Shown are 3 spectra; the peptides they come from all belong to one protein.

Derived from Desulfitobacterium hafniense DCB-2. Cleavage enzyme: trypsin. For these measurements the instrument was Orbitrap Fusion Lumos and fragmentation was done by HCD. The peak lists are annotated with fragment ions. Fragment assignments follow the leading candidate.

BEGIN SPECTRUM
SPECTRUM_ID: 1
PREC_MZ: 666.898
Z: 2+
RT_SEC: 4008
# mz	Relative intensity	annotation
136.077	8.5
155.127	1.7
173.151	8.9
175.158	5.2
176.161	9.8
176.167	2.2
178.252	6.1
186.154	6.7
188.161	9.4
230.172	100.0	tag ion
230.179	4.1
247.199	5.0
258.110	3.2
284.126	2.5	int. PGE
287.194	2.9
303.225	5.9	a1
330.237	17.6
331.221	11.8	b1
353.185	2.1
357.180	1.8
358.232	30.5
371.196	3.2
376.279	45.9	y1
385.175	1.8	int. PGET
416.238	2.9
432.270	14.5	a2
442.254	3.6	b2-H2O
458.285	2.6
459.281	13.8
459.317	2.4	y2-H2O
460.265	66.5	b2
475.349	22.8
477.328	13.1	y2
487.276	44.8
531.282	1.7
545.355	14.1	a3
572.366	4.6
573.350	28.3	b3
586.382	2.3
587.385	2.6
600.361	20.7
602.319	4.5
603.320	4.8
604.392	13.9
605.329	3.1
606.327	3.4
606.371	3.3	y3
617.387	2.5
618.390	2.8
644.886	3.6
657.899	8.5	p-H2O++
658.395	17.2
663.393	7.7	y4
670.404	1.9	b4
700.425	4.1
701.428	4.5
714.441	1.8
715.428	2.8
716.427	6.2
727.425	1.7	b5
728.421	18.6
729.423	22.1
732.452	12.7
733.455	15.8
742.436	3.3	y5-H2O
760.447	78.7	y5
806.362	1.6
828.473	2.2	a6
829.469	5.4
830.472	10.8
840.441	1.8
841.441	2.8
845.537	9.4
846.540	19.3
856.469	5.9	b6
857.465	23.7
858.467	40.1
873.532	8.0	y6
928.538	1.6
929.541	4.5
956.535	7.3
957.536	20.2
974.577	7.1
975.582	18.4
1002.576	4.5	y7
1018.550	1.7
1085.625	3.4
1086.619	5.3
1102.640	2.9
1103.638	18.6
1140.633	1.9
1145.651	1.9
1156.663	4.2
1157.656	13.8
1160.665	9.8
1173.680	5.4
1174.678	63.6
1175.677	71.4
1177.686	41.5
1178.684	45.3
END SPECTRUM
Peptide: [+229.1629]-TEIPGETK[+229.1629]
How sure: 99%
Other candidates: none

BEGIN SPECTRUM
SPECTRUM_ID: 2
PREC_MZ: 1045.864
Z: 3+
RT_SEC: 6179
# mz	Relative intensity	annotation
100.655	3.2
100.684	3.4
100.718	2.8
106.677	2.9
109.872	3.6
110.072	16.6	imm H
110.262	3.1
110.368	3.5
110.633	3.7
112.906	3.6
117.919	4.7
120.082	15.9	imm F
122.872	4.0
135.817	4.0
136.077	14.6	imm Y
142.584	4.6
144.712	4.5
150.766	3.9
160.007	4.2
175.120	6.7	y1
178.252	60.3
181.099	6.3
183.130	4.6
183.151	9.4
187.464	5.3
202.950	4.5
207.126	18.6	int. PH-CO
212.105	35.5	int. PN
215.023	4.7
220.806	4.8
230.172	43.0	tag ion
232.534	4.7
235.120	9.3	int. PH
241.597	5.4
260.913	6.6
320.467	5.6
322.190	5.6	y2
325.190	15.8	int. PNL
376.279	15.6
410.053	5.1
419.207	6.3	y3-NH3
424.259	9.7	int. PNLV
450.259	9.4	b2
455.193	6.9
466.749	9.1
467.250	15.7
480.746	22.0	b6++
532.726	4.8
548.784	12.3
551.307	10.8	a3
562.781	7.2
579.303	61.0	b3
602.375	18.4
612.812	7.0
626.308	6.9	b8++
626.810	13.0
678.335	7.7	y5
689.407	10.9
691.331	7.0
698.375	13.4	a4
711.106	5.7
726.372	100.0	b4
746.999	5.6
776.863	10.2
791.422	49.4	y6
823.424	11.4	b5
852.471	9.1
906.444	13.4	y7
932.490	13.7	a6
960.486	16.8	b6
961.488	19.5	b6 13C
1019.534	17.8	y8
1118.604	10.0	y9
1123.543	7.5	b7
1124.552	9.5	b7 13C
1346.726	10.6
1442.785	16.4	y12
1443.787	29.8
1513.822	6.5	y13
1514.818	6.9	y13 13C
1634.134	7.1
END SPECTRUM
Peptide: [+229.1629]-YGEFPHYQEGGGAAPNLVIDLNQNFR
How sure: 99%
Other candidates: none

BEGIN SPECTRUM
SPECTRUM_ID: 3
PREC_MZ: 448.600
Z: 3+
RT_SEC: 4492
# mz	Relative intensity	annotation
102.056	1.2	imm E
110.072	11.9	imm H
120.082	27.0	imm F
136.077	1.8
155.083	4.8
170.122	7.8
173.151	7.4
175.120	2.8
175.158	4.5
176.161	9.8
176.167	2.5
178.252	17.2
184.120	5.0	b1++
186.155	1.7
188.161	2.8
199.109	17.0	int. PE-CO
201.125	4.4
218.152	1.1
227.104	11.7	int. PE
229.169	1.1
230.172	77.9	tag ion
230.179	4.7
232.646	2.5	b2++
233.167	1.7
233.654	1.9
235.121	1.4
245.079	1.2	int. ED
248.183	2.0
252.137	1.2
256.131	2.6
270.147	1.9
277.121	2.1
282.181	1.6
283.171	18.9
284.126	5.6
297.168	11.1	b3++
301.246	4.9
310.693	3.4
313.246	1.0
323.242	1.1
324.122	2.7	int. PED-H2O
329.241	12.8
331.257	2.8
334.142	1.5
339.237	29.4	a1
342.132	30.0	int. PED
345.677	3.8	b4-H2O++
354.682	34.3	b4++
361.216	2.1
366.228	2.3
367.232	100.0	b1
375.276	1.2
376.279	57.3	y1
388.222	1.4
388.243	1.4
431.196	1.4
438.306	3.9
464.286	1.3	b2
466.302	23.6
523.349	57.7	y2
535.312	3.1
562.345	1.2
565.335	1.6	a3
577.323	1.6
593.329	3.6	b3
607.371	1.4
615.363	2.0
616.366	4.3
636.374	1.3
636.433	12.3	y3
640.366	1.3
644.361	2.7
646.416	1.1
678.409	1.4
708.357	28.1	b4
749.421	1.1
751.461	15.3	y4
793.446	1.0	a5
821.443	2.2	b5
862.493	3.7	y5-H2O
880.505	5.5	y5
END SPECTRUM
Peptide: [+229.1629]-HPEDLFK[+229.1629]
How sure: 99%
Other candidates: none

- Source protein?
  ATP-dependent helicase/nuclease subunit A (addA, B8FXD7).

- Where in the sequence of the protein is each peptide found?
  YGEFPHYQEGGGAAPNLVIDLNQNFR (462-487), HPEDLFK (1016-1022), TEIPGETK (1092-1099).

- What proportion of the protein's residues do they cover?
  The sequence coverage is 41 of 1392 residues, equal to 3%.